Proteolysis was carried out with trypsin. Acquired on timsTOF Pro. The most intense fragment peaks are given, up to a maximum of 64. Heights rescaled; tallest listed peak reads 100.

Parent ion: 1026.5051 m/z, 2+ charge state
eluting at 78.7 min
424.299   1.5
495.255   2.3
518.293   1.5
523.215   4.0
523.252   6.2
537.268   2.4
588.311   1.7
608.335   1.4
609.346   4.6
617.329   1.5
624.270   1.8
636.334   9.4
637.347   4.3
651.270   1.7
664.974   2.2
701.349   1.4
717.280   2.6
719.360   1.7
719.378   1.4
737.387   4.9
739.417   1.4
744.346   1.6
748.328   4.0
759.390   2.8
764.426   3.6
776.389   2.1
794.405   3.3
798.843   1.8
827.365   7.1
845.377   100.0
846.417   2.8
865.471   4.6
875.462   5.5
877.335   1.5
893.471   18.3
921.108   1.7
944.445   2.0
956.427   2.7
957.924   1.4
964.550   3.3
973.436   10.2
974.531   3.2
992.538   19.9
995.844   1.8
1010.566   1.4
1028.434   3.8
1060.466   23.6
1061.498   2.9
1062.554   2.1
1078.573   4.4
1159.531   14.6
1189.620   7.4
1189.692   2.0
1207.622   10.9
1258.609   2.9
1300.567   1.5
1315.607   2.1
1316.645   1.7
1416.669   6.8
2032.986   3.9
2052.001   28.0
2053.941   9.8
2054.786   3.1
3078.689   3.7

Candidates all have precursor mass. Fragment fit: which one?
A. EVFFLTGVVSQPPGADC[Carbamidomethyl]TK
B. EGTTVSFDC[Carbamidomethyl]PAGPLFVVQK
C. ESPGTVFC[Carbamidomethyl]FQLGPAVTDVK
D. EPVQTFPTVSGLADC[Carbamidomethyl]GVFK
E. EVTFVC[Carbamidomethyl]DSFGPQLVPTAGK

Option: A; peptide: EVFFLTGVVSQPPGADC[Carbamidomethyl]TK. Count of matched b and y ions: 17 for A, 1 for B, 0 for C, 0 for D and 0 for E.

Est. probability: 99%
Assignments: y4 = 523.215, y6 = 651.270, y7 = 748.328, y8 = 845.377, y9 = 973.436, y10 = 1060.466, y11 = 1159.531, y12 = 1258.609, y13 = 1315.607, y14 = 1416.669, b4 = 523.252, b5 = 636.334, b6 = 737.387, b7 = 794.405, b8 = 893.471, b9 = 992.538, b11 = 1207.622, y8-H2O = 827.365, b6-H2O = 719.378, b7-H2O = 776.389, b8-H2O = 875.462, b9-H2O = 974.531, b11-H2O = 1189.620, a4 = 495.255, a8 = 865.471, a9 = 964.550, precursor = 2052.001